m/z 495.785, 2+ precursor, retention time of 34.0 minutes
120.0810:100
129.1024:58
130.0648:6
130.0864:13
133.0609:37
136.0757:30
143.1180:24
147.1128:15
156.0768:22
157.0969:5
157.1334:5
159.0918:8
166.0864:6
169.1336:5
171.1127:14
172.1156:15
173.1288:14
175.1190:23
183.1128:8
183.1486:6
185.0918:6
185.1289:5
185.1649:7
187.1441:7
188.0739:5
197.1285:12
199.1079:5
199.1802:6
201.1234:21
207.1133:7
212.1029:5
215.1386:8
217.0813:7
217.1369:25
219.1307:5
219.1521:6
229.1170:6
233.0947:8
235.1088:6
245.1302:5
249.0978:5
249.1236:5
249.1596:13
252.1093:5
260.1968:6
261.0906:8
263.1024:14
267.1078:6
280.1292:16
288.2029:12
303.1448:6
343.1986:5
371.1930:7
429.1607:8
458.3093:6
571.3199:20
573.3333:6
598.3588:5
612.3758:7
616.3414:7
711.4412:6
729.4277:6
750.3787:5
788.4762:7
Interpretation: IKAEGIVFN (45%)
Neutral mass: 989.555 Da
Peak labels:
imm. F 120.08
y1+ 133.06
y2-NH3+ 263.10
y2+ 280.13
AEGI internal 371.19
b6+ 612.38
b7+ 711.44

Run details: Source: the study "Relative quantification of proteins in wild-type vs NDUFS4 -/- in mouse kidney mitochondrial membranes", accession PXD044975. The sample is from Mus musculus. Conditions of this sample: material: kidney mitochondrial membranes; genotype: wild type; health: healthy; time: age 4-5 weeks. Digestion: trypsin. The fragmentation method was HCD, and the measurements were made on Q Exactive HF.